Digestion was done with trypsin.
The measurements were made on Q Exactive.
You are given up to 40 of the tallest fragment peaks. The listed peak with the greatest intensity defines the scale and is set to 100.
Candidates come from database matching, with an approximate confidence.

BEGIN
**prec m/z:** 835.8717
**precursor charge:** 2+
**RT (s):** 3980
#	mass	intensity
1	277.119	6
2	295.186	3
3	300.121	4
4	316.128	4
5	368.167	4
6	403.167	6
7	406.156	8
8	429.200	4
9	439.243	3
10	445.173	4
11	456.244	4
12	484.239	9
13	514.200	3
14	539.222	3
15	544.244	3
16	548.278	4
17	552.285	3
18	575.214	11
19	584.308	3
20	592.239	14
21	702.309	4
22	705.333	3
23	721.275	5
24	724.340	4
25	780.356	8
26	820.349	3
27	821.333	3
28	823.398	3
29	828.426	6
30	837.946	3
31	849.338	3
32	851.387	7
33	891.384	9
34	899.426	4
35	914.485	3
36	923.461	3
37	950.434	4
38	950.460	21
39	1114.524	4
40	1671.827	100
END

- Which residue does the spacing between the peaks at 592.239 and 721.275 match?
  For a gap of 129.036, the match is glutamate (E), with residue mass 129.043.

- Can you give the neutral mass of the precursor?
  Result 1669.729 Da; calc: (m/z − 1.00728) × 2.

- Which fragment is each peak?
  277.119  y3
300.121  internal PSD
368.167  b3
406.156  y4
445.173  internal EWE
484.239  internal PSDIA
544.244  internal VEWE
575.214  y5-17
592.239  y5
721.275  y6
780.356  b7
820.349  y7
823.398  a8
851.387  b8
891.384  y8
950.460  b9

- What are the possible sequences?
  GFYPSDIAVEWESNG 0.99

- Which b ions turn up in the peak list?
  b3, b7, b8 and b9.